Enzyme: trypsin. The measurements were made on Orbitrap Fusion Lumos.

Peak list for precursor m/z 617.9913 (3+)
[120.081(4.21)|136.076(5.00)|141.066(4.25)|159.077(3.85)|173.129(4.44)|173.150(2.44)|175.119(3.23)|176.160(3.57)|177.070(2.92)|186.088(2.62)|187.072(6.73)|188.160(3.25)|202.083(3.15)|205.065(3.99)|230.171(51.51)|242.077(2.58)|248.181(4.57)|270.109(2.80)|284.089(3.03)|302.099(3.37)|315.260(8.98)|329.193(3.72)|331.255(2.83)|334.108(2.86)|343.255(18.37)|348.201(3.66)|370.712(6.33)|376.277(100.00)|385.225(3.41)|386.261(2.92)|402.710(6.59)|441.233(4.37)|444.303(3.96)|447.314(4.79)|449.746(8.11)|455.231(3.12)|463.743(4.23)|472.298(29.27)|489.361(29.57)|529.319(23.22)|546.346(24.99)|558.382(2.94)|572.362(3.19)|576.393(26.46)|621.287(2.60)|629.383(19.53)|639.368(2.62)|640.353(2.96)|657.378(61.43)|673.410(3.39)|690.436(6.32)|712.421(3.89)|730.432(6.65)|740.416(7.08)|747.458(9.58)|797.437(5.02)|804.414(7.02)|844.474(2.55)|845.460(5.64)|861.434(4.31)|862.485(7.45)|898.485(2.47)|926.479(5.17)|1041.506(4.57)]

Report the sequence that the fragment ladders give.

With m/z 617.9913 and charge 3+, the precursor has a neutral mass of 1850.952 Da.

y series (read from the C-terminus; start 19.018, water plus a proton):
y1 376.277: +357.259 = K(+229.16)
y2 489.361: +113.084 = L/I
y3 576.393: +87.032 = S
y4 690.436: +114.043 = N
y5 747.458: +57.022 = G
y6 862.485: +115.027 = D
From the final y ion to the whole peptide (MH+): 989.47 = residues left unassigned

For the b series, read from the N-terminus and start from a proton (1.007):
b1 343.255: +342.248 = L/I with the terminal +229.16
b2 472.298: +129.043 = E
b3 529.319: +57.021 = G
b4 657.378: +128.059 = Q
b5 804.414: +147.036 = M(+15.99)
b6 861.434: +57.020 = G

Given the precursor mass, the b ion at 861.434 and the y ion at 862.485 break bonds that are 129.05 apart: E

Calculated mass 1850.945 Da; matched peptide [+229.1629]-LEGQM[+15.9949]GEDGNSIK[+229.1629]. The mass differences alone cannot distinguish L from I.

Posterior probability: 99%
What each peak is: y1 at 376.277 | b4 at 657.378 | tag ion at 230.171 | y2 at 489.361 | b2 at 472.298 | y3 at 576.393 | b3 at 529.319 | a4 at 629.383 | b1 at 343.255 | y5 at 747.458 | a1 at 315.260 | y6 at 862.485 | b5-CH4SO at 740.416 | b5 at 804.414 | internal EG at 187.072 | y5-NH3 at 730.432 | y4 at 690.436 | y6-NH3 at 845.460 | precursor²⁺ at 926.479 | b6-CH4SO at 797.437 | b8-CH4SO at 1041.506 | b6 at 861.434 | internal M[+15.9949]G at 205.065 | a2 at 444.303 | internal EG-CO at 159.077 | y4-NH3 at 673.410 | internal GED at 302.099 | internal NS at 202.083 | internal GED-H2O at 284.089 | b4-NH3 at 640.353 | y3-H2O at 558.382 | internal M[+15.9949]G-CO at 177.070 | internal M[+15.9949]GE at 334.108 | internal GQ at 186.088 | b4-H2O at 639.368 | y6-H2O at 844.474